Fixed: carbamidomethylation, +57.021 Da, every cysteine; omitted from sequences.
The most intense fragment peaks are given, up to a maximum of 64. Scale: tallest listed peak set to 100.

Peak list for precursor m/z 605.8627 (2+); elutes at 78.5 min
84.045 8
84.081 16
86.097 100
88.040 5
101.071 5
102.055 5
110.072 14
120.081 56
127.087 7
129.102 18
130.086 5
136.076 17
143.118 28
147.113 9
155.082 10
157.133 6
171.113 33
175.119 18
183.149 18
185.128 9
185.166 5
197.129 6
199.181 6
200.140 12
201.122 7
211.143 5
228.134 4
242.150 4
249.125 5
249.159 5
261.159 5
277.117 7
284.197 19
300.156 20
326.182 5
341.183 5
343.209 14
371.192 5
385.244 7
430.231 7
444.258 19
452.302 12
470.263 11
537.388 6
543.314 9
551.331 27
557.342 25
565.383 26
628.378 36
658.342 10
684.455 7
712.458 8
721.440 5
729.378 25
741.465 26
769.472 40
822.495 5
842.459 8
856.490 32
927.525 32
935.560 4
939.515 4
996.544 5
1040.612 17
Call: AVLADLALTPAR (prob. 0.99)
Mods: none | Molecular formula: C54H95N15O16 | Calculated mass: 1209.7081 Da | Mass error: +2.2 ppm | Bond coverage: 9 of 11 | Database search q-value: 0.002 | Source protein: Histone-lysine N-methyltransferase SETD1A (SETD1A, O15047) | Location: 1254-1265 | Measured neutral mass: 1209.711 Da | Specificity: one end was not made by the enzyme
Annotated peaks: [(86.097, "L/I immonium"), (628.378, "y6"), (171.113, "b2"), (856.490, "y8"), (927.525, "y9"), (143.118, "a2"), (741.465, "y7"), (557.342, "y5"), (300.156, "LAD internal"), (284.197, "b3"), (444.258, "y4"), (175.119, "y1"), (1040.612, "y10"), (343.209, "y3"), (470.263, "b5"), (185.128, "LA internal"), (157.133, "LA-CO internal"), (326.182, "y3-NH3"), (371.192, "ADLA internal"), (88.040, "D immonium")]

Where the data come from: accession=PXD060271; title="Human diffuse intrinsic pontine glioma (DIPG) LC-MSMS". This sample is of Homo sapiens origin. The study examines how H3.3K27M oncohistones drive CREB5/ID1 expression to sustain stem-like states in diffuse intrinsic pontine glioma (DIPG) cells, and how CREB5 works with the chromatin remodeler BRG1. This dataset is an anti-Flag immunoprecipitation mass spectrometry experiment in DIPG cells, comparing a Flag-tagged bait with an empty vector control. The sample: material: cells; extract: anti-Flag immunoprecipitation. enzyme=trypsin. Acquisition: HCD on Q Exactive HF.